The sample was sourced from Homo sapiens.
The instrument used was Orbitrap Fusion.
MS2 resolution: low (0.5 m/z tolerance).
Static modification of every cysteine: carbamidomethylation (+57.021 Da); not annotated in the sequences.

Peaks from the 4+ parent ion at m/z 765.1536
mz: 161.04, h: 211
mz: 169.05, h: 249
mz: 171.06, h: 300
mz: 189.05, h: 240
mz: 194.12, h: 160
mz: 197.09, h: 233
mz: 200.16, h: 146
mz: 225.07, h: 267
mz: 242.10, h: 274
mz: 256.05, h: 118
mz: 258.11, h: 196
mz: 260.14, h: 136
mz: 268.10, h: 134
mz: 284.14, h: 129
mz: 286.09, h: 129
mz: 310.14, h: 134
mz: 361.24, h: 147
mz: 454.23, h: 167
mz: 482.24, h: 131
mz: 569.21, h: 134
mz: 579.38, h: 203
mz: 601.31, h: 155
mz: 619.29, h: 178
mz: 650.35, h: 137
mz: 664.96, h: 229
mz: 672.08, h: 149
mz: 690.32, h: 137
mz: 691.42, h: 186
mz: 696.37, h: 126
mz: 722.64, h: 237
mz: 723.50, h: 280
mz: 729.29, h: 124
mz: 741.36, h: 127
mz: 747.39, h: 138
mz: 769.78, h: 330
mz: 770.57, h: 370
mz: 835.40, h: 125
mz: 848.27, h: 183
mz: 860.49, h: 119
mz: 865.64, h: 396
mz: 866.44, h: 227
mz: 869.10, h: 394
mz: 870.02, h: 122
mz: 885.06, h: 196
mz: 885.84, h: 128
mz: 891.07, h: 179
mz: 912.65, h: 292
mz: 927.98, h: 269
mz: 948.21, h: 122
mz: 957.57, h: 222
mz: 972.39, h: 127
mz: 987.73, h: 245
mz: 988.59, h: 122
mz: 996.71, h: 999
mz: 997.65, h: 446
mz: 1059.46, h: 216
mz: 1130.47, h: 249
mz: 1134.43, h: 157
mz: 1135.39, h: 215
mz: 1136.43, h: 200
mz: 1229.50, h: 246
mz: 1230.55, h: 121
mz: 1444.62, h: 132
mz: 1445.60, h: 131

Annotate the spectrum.
y2 +EK(+8) at 284.14 | y7 at 835.40 | y8 +H at 972.39 | y9 +S at 1059.46 | y10 +A at 1130.47 | y11 +V at 1229.50 | y12(2+) +I at 672.08 | y14(2+) +PV at 769.78 | y16(2+) +PT at 869.10 | y17(2+) +S at 912.65 | y18(2+) +A at 948.21 | y19(2+) +P at 996.71 | y19(3+) at 664.96 | y21(3+) +GK(+8) at 729.29 | y24(3+) +ELD at 848.27 | y25(3+) +Q at 891.07 | b2 +ST at 189.05 | b3 +A at 260.14 | b2-H2O at 171.06 | b3-H2O at 242.10 | b7-NH3 at 741.36 | a2 at 161.04 | y11 iso1 at 1230.55

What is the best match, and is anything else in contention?
STAQQELDGK(+8)PASPTPVIVASHTANK(+8)EEK(+8) (0.99)

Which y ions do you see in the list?
y2, y7, y8, y9, y10, y11, y12, y14, y16, y17, y18, y19, y21, y24 and y25.

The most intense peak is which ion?
m/z 996.71 corresponds to y19(2+), i.e. the last 19 residues (PASPTPVIVASHTANKEEK), charge 2+.

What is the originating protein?
Coatomer subunit beta' (COPB2, P35606), residues 847 to 875.